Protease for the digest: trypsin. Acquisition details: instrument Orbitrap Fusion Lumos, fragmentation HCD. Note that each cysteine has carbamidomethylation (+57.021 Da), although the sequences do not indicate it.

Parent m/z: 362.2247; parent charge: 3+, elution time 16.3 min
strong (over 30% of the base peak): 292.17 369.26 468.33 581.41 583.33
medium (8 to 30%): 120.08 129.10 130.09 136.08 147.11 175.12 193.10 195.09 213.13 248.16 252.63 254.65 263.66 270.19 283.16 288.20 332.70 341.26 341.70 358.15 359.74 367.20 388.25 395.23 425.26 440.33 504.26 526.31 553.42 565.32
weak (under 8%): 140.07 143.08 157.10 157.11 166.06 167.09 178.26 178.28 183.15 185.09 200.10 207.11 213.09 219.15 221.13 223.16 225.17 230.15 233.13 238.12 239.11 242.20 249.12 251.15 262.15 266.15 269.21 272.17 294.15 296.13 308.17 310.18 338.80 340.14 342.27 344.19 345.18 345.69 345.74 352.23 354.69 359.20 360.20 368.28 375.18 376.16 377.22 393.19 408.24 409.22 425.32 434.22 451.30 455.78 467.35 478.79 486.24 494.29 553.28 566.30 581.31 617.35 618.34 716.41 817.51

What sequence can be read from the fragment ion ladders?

Precursor record: m/z 362.2247 | charge 3+ | neutral mass 1083.652 Da.

y series, C-terminal residue first, counted from water plus a proton (19.018):
y1 147.11: +128.09 = K
y2 310.18: +163.07 = Y
y3 367.20: +57.02 = G
y4 504.26: +137.06 = H
y5 617.35: +113.09 = L/I
y6 716.41: +99.06 = V
How far from the last y ion to MH+? 368.25 = residues not identified by this step

b fragments, read from the N-terminus, starting with one proton (1.007):
b2 270.19: +269.18 = a gap (could be L/I + R, in either order)
b3 369.26: +99.07 = V
b4 468.33: +99.07 = V
b5 581.41: +113.08 = L/I

From these steps alone: <gap 269.18>VVLHGYK. Read L as L or I.

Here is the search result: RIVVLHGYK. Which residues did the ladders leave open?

269.18 Da is RI, whose residues add up to 269.185.
Total: 1083.655 Da calculated, 1083.652 Da from the precursor.

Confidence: almost certain
Annotation: 129.10: y(1)-H2O; 130.09: y(1)-NH3; 136.08: immonium Y; 147.11: y(1); 242.20: a(2); 252.63: y(4)²⁺; 270.19: b(2); 308.17: int LHG; 310.18: y(2); 341.26: a(3); 352.23: b(3)-NH3; 358.15: int HGY; 359.74: b(6)²⁺; 367.20: y(3); 369.26: b(3); 388.25: b(7)²⁺; 440.33: a(4); 451.30: b(4)-NH3; 468.33: b(4); 504.26: y(4); 553.42: a(5); 581.41: b(5); 617.35: y(5); 716.41: y(6)